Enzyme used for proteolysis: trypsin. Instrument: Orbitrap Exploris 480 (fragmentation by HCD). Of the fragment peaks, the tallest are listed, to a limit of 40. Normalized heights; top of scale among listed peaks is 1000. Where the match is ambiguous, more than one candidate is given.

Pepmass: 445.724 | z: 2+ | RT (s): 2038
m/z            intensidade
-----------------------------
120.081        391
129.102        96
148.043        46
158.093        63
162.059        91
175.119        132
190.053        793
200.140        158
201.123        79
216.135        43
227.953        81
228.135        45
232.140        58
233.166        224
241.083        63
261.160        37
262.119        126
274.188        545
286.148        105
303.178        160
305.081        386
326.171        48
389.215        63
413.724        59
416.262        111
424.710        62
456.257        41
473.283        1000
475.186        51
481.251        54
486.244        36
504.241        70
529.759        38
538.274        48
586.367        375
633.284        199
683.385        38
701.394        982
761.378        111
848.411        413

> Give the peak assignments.
158.09 y1-NH3 | 162.06 a1 | 175.12 y1 | 190.05 b1 | 232.14 y2 | 241.08 b2-CH4SO | 286.15 y3-NH3 | 303.18 y3 | 305.08 b2 | 413.72 p-CH4SO^2 | 416.26 y4 | 456.26 y5-NH3 | 473.28 y5 | 475.19 b4 | 586.37 y6 | 683.39 y7-H2O | 701.39 y7

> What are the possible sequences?
(ac)-M(ox)DLGLAGR
Reliability: 0.99
Close rivals: none close
Probably co-isolated: LFNLSKEDDVR/3 at m/z 445.90, with 261.16 b2 | 274.19 y2 | 389.22 y3 | 504.24 y4 | 633.28 y5 | 761.38 y6 | 848.41 y7